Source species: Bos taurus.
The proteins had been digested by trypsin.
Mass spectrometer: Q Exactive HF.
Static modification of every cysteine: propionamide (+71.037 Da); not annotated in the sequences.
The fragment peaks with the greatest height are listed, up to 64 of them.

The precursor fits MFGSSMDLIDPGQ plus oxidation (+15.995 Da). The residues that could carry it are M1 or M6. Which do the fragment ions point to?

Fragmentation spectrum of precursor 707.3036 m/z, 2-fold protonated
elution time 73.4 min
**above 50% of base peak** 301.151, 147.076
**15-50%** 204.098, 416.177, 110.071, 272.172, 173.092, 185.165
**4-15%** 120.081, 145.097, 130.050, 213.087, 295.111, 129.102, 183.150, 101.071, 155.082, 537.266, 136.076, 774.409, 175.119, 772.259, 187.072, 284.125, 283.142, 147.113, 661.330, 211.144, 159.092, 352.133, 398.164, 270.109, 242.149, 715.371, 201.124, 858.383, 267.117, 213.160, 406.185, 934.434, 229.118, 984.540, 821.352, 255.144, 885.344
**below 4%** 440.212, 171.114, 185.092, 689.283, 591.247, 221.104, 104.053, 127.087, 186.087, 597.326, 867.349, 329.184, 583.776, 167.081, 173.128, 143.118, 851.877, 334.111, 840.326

A fit to b2 at 295.111 and b3 at 352.133 is obtained with M1 and not with M6. The site is M1: M(ox)FGSSMDLIDPGQ.

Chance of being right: 0.99
Peak labels: 101.071 (Imm-Q); 104.053 (Imm-M); 120.081 (Imm-F); 127.087 (int. PG-CO); 130.050 (y1-NH3); 147.076 (y1); 155.082 (int. PG); 185.092 (int. DP-CO); 186.087 (y2-H2O); 187.072 (y2-NH3); 201.124 (int. DL-CO); 204.098 (y2); 213.087 (int. DP); 229.118 (int. DL); 267.117 (a2); 270.109 (int. DPG); 283.142 (y3-H2O); 284.125 (y3-NH3); 295.111 (b2); 301.151 (y3); 352.133 (b3); 398.164 (y4-H2O); 416.177 (y4); 772.259 (b7); 821.352 (b8-CH4SO); 885.344 (b8); 934.434 (b9-CH4SO)